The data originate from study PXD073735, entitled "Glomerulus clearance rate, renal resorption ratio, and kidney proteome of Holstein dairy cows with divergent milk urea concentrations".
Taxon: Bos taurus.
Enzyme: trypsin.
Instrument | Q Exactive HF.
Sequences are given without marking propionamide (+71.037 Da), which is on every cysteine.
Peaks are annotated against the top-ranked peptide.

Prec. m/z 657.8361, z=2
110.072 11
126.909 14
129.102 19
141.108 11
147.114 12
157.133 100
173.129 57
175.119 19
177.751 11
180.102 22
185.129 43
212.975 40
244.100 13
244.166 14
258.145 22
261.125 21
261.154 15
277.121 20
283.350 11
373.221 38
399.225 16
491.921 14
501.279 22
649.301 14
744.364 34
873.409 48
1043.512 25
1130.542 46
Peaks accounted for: a2+ (157.133); y1+ (175.119); b2+ (185.129); a3+ (244.166); int ISG (258.145); y3+ (373.221); y4+ (501.279); y6+ (744.364); y7+ (873.409); y9+ (1043.512); y10+ (1130.542)
Potential peptides: {"AISGLEQDQPTR": 0.99}
PTMs: none; Precursor mass error: +0.1 ppm; Intensity explained: 56%; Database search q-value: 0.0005; Neutral mass: 1313.658 Da; Order not shown by the fragments: A1-I2, G4-L5, Q7-D8, P10-T11